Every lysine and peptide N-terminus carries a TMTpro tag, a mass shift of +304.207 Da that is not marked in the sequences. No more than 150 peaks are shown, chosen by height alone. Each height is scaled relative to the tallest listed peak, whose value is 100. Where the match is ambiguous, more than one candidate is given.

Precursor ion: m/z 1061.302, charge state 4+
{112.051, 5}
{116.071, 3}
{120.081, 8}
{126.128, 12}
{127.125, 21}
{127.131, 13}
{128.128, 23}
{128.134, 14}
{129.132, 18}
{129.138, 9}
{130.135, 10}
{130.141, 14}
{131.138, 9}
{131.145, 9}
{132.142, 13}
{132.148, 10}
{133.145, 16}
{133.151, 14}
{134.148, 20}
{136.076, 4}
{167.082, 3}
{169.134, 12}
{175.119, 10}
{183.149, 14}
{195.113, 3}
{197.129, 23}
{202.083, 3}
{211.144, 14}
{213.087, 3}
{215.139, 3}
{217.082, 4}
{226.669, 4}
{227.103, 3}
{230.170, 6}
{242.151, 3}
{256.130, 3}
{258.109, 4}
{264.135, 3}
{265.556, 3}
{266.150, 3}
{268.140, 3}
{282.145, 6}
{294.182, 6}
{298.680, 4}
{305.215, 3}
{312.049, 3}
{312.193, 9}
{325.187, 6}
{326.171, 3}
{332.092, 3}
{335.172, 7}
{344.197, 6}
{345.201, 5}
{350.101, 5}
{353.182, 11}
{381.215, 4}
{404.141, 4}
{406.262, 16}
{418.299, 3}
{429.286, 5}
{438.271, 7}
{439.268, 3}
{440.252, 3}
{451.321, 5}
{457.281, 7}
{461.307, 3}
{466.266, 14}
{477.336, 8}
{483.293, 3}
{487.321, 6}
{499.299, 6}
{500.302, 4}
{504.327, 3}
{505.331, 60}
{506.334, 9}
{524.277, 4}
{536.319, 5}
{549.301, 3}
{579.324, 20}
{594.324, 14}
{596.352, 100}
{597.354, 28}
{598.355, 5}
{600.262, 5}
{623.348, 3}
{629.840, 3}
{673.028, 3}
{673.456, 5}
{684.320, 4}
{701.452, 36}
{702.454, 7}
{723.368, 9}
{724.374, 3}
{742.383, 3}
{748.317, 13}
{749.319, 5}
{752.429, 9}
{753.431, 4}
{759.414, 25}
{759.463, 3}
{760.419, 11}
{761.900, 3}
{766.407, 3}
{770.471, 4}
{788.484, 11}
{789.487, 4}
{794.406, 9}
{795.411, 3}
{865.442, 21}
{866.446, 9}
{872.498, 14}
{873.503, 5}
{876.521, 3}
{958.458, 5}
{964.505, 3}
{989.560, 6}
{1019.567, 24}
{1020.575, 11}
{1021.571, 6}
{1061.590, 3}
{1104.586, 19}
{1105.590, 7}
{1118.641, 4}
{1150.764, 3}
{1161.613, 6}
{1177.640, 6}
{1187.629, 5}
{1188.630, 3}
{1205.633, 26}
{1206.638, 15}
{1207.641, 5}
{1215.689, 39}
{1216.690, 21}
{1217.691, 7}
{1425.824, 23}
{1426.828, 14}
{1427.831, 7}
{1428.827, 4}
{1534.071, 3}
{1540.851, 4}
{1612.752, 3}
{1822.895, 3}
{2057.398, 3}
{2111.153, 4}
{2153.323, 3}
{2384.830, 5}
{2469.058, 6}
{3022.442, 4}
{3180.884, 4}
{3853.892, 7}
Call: TVPVSSNDTPPSALQEAAPLTSSM(ox)DPLPVFLYPPVQR
Confidence in the match: 0.90
Modifications: oxidation on M24
Monoisotopic mass: 4241.1891 Da
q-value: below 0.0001
Protein: Pogo transposable element with ZNF domain (POGZ, Q7Z3K3)
Species: Homo sapiens
Peak annotations: 120.08 immonium F, 126.13 reporter ion, 127.13 reporter ion, 127.13 reporter ion, 128.13 reporter ion, 128.13 reporter ion, 129.13 reporter ion, 129.14 reporter ion, 130.14 reporter ion, 130.14 reporter ion, 131.14 reporter ion, 131.15 reporter ion, 132.14 reporter ion, 132.15 reporter ion, 133.15 reporter ion, 133.15 reporter ion, 134.15 reporter ion, 136.08 immonium Y, 169.13 int VP-CO, 175.12 y1, 183.15 int PL-CO, 195.11 int PP, 197.13 int VP, 202.08 int SN, 211.14 int PL, 213.09 int DP, 215.14 int LT, 217.08 int DT, 242.15 int LQ, 256.13 int PSA, 258.11 int QE, 264.14 int PPS-H2O, 282.15 int PPS, 294.18 int PPV, 298.68 y5++, 305.22 cleaved tag, 312.19 int PLT, 325.19 int PVQ, 326.17 int DPL, 332.09 int SM(ox)D-H2O, 344.20 int PVF, 350.10 int SM(ox)D, 353.18 int PPSA, 404.14 int SSND, 406.26 b1, 457.28 int LPVF, 466.27 int PPSAL, 477.34 a2, 487.32 b2-H2O, 499.30 y4, 500.30 y4 M+1, 505.33 b2, 506.33 b2 M+1, 579.32 y5-NH3, 594.32 int PPSALQ, 596.35 y5, 597.35 y5 M+1, 598.36 y5 M+2, 600.26 int PVSSND, 673.46 a4, 701.45 b4, 702.45 b4 M+1, 742.38 y6-NH3, 759.41 y6, 760.42 y6 M+1, 770.47 b5-H2O, 788.48 b5, 789.49 b5 M+1, 872.50 y7, 873.50 y7 M+1, 989.56 b7, 1019.57 y8, 1020.58 y8 M+1, 1021.57 y8 M+2, 1104.59 b8, 1105.59 b8 M+1, 1118.64 y9, 1177.64 a9, 1187.63 b9-H2O, 1188.63 b9-H2O M+1, 1205.63 b9, 1206.64 b9 M+1, 1207.64 b9 M+2, 1215.69 y10, 1216.69 y10 M+1, 1217.69 y10 M+2, 1425.82 y12, 1426.83 y12 M+1, 1427.83 y12 M+2, 1428.83 y12 M+3, 1540.85 y13

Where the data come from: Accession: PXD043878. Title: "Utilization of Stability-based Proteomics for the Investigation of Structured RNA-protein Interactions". Sample origin: Homo sapiens. Conditions of this sample: strain: LNCaP; material: nuclear lysate. The protease used was trypsin. Fragmentation: HCD; instrument: Orbitrap Exploris 480.